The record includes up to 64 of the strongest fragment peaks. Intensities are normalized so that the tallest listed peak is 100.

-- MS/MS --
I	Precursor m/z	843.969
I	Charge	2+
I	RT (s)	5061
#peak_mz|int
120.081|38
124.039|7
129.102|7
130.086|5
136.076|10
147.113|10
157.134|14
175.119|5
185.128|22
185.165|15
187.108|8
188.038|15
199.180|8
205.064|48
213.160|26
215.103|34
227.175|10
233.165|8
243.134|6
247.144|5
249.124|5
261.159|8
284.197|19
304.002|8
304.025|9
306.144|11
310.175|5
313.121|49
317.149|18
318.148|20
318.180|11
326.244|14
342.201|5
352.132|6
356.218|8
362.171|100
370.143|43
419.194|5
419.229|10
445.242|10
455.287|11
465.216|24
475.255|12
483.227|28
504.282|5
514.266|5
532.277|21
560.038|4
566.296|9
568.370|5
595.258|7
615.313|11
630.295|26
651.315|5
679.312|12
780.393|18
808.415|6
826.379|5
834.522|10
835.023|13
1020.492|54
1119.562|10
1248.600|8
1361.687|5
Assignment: LVLLEVPDVFQQMR, high
Mods: none; Chemical formula: C77H127N19O21S; Bond coverage: 7 of 13; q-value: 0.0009; Protein's organism: Homo sapiens; Residues the ladder does not order: L1-V2, P7-D8, V9-M13
Labelled peaks: 1020.49 y8 | 120.08 immonium F | 213.16 b2 | 185.17 a2 | 326.24 b3 | 1119.56 y9 | 1248.60 y10 | 808.42 y6 | 568.37 b5 | 1361.69 y11 | 175.12 y1

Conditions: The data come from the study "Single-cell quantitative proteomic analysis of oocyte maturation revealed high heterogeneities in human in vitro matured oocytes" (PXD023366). The sample derives from Homo sapiens. The sample: material: oocyte (single cell); time: germinal vesicle stage; treatment: none (immature). The sample was digested using trypsin. Setup: Q Exactive HF, HCD.